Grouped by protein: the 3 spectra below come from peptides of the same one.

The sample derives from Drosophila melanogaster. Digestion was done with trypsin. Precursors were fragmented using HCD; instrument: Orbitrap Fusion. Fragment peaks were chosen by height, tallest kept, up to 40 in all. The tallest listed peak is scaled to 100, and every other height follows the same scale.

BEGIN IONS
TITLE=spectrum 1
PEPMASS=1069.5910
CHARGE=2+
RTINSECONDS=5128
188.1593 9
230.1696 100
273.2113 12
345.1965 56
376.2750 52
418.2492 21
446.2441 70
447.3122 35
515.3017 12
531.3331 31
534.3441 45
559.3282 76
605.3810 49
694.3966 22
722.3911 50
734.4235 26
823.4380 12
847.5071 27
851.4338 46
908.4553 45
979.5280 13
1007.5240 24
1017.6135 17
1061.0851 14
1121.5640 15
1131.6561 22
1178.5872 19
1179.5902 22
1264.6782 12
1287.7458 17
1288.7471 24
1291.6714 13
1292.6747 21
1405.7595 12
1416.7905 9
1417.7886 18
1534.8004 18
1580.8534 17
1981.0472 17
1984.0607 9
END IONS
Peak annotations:
* 376.2750 = y1+ +K[+229.1629]
* 447.3122 = y2+ +A
* 534.3441 = y3+ +S
* 605.3810 = y4+ +A
* 734.4235 = y5+ +E
* 847.5071 = y6+ +L
* 1017.6135 = y8+ +GL
* 1131.6561 = y9+ +N
* 1287.7458 = y11+ +GV
* 1416.7905 = y12+ +E
* 345.1965 = b1+ +[+229.1629]-D
* 446.2441 = b2+ +T
* 559.3282 = b3+ +L
* 722.3911 = b4+ +Y
* 851.4338 = b5+ +E
* 908.4553 = b6+ +G
* 1007.5240 = b7+ +V
* 1121.5640 = b8+ +N
* 1178.5872 = b9+ +G
* 1291.6714 = b10+ +L
* 418.2492 = a2+
* 531.3331 = a3+
* 694.3966 = a4+
* 823.4380 = a5+
* 979.5280 = a7+
* 1061.0851 = p-NH3++
* 230.1696 = intact tag
* 1179.5902 = b9+ M+1
* 1288.7471 = y11+ M+1
Assignment: [+229.1629]-DTLYEGVNGLLEASAK[+229.1629]
Match probability: 0.99

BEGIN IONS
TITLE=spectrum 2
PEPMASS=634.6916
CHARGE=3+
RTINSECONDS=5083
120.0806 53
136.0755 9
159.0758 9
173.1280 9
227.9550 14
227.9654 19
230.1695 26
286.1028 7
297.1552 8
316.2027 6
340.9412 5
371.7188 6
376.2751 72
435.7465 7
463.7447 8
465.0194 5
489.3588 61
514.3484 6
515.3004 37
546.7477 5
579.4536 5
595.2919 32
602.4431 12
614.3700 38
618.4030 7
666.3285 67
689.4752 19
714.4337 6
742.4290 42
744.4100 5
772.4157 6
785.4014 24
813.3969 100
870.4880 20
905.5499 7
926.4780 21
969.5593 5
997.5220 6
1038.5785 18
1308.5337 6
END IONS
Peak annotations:
* 376.2751 = y1+ +K[+229.1629]
* 489.3588 = y2+ +I
* 602.4431 = y3+ +L
* 689.4752 = y4+ +S
* 905.5499 = y6+ +SE
* 595.2919 = b3+ +[+229.1629]-SYD
* 666.3285 = b4+ +A
* 813.3969 = b5+ +F
* 926.4780 = b6+ +L
* 997.5220 = b7+ +A
* 785.4014 = a5+
* 159.0758 = int(AS)
* 120.0806 = F immonium
* 136.0755 = Y immonium
* 230.1695 = intact tag
Assignment: [+229.1629]-SYDAFLASESLIK[+229.1629]
Match probability: 0.99

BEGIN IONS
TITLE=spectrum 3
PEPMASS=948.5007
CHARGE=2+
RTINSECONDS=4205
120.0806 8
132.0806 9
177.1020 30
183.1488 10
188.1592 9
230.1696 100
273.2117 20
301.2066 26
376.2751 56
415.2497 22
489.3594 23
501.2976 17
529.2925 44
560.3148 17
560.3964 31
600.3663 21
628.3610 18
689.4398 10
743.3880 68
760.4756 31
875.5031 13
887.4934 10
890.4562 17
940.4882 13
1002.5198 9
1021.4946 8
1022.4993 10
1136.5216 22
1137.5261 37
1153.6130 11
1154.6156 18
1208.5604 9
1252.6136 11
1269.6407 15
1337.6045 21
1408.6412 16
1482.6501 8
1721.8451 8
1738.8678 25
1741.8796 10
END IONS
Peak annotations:
* 376.2751 = y1+ +K[+229.1629]
* 489.3594 = y2+ +L
* 560.3964 = y3+ +A
* 689.4398 = y4+ +E
* 760.4756 = y5+ +A
* 875.5031 = y6+ +D
* 1153.6130 = y8+ +FM
* 301.2066 = b1+ +[+229.1629]-A
* 415.2497 = b2+ +N
* 529.2925 = b3+ +N
* 628.3610 = b4+ +V
* 743.3880 = b5+ +D
* 890.4562 = b6+ +F
* 1021.4946 = b7+ +M
* 1136.5216 = b8+ +D
* 273.2117 = a1+
* 501.2976 = a3+
* 600.3663 = a4+
* 120.0806 = F immonium
* 230.1696 = intact tag
Assignment: [+229.1629]-ANNVDFMDAEALK[+229.1629]
Match probability: 0.99

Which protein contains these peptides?
Large ribosomal subunit protein uL1 (RpL10Ab, Q9VTP4).

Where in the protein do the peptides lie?
DTLYEGVNGLLEASAK (8-23), ANNVDFMDAEALK (79-91), SYDAFLASESLIK (106-118).

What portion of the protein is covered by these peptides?
That is 42 of 217 residues, so 19%.